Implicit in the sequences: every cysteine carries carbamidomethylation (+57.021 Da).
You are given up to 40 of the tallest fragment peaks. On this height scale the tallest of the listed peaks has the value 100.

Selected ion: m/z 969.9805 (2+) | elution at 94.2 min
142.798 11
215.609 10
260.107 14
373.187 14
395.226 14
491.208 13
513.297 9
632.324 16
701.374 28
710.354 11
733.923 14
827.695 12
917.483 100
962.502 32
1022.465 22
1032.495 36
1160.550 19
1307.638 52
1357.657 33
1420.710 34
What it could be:
* KMQMIFQDPYASLNPR 0.90
Formula: C86H135N23O24S2
Monoisotopic mass: 1937.9492 Da
Intensity explained: 59%
Cleavages seen: 5 of 15
Protein's organism: Bacillus atrophaeus
Peak identities:
- 917.48: y8
- 1032.50: y9 +D
- 1160.55: y10 +Q
- 1307.64: y11 +F
- 1420.71: y12 +I
- 632.32: b5
- 1022.47: b8 +FQD
- 373.19: int QMI

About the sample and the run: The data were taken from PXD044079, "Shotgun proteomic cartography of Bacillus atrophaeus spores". Sample organism: Bacillus atrophaeus ATCC 9372. Experimental condition: strain: ATCC 9372; material: spores; extract: SDS-PAGE single band, trypsin digest. Proteins were digested with trypsin. Spectra from Q Exactive HF.